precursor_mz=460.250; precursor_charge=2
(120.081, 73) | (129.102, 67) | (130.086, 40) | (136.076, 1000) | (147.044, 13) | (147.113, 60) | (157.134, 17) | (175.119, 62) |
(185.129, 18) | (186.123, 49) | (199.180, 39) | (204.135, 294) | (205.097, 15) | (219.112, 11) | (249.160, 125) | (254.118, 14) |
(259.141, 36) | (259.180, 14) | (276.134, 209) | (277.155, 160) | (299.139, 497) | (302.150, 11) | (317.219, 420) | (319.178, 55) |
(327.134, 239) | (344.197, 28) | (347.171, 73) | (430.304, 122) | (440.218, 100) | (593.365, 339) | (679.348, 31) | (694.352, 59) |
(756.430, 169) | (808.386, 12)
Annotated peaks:
147.113: y1 +K
204.135: y2 +G
317.219: y3 +I
430.304: y4 +I
593.365: y5 +Y
756.430: y6 +Y
327.134: b2 +YY
129.102: y1-H2O
130.086: y1-NH3
186.123: y2-H2O
299.139: a2
249.160: YI-CO internal
277.155: YI internal
440.218: YYI internal
136.076: imm Y
Top candidate: YYYIIGK
Estimated probability: 95%
Calculated monoisotopic mass: 918.4851 Da
Intensity explained: 82%
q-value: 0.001
Measured neutral mass: 918.485 Da

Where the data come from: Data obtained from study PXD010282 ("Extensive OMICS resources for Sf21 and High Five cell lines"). Organisms in this study: Spodoptera frugiperda and Trichoplusia ni. Experimental condition: strain: High Five; material: cells; extract: tryptic peptides, high pH reversed-phase prefractionated; method: MaxQuant Andromeda peak list, HCD FTMS. The digestion used trypsin. The peak lists were processed by MaxQuant, which moves fragments of known charge to their 1+ m/z.